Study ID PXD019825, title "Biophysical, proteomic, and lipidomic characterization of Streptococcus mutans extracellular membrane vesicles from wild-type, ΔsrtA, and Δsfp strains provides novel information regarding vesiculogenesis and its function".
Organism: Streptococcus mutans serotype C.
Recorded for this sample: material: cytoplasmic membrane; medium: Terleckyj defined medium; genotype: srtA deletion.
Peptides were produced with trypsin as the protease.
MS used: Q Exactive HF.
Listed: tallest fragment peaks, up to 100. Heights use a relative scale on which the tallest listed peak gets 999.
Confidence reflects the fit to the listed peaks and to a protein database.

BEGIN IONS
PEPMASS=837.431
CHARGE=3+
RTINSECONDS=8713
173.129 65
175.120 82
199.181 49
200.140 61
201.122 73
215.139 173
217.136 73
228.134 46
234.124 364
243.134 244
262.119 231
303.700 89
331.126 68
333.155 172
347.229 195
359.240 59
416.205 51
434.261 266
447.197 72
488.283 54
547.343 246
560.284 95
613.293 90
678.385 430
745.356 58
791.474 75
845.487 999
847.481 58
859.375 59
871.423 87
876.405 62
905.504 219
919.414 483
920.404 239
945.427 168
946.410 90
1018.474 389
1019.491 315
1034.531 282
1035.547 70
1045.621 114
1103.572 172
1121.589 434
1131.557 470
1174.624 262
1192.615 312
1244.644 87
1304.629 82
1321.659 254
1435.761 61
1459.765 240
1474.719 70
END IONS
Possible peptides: {"NFANLQGMSLLEASENIMLSSIK": "90%"}
Calculated monoisotopic mass: 2509.2556 Da
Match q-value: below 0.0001
Protein: ATP-dependent DNA helicase (pcrA, A0AAX1K3J8)
Position in protein: 427-449
Measured neutral mass: 2509.271 Da
Order taken from the database: N1-F2, Q6-G7, S9-L11, S14-E15, S21-K23
Annotation: 173.129: int SL-CO, 200.140: int NL-CO, 201.122: int SL, 215.139: int LE-CO, 228.134: int NL, 234.124: a2, 243.134: int LE, 262.119: b2, 331.126: int SEN, 333.155: b3, 347.229: y3, 434.261: y4, 447.197: b4, 547.343: y5, 560.284: b5, 678.385: y6, 745.356: b7, 791.474: y7, 859.375: b8-NH3, 876.405: b8, 905.504: y8, 945.427: b9-H2O, 946.410: b9-NH3, 1103.572: y10-H2O, 1121.589: y10, 1174.624: y11-H2O, 1192.615: y11, 1304.629: y12-NH3, 1321.659: y12